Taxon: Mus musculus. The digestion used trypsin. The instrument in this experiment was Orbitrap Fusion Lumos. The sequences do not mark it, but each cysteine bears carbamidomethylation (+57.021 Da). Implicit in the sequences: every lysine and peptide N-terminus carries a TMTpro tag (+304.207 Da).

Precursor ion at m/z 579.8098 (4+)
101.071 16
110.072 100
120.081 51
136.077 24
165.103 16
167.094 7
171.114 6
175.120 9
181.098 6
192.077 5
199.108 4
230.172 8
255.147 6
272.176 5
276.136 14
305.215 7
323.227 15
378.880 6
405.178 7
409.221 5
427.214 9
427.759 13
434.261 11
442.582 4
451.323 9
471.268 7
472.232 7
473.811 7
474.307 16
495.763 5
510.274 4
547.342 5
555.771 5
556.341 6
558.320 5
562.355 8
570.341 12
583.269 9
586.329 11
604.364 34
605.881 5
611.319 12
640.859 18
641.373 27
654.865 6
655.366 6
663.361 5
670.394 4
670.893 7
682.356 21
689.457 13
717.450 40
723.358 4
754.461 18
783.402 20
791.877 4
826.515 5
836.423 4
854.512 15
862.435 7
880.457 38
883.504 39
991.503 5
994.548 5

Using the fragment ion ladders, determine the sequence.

Precursor neutral mass is 2315.210 Da (m/z 579.8098, charge state 4+).

y fragments, read from the C-terminus, starting with one water and one proton (19.018):
y1 175.120: +156.102 = R
y3 409.221: +234.101 = a gap (could be A + Y, or F + S, or H + P, in either order)
y4 510.274: +101.053 = T
y5 611.319: +101.045 = T
y6 682.356: +71.037 = A
y7 783.402: +101.046 = T
y8 880.457: +97.055 = P
Intact peptide (MH+) less the final y ion: 1435.76 = a gap, not read here

Reading the b ions from the N-terminus, with a proton (1.007) as the start:
b1 434.261: +433.254 = E with the terminal +304.21
b2 547.342: +113.081 = L/I
b3 604.364: +57.022 = G
b4 717.450: +113.086 = L/I
b5 854.512: +137.062 = H

From b 854.512, y 880.457 and the neutral mass: 582.26 = a gap, not read here

Partial sequence: ELGLH[582.26 Da]PTATT[234.101 Da]R. Each L may be isoleucine.

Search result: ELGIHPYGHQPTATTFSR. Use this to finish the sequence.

582.26 = PYGHQ (calculated 582.255)
234.101 = FS (calculated 234.100)
Whole peptide: calculated 2315.198 Da, measured 2315.210.

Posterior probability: 99%
Explained peaks:
175.120,y1
409.221,y3
510.274,y4
611.319,y5
682.356,y6
783.402,y7
880.457,y8
434.261,b1
547.342,b2
604.364,b3
717.450,b4
854.512,b5
427.759,b5(2+)
586.329,b8(2+)
654.865,b9(2+)
495.763,y9-18(2+)
791.877,y14-17(2+)
689.457,a4
826.515,a5
171.114,LG internal
181.098,PT-18 internal
199.108,PT internal
583.269,PYGHQ internal
101.071,Imm-Q
110.072,Imm-H
120.081,Imm-F
136.077,Imm-Y
305.215,cleaved tag
655.366,b9(2+) 13C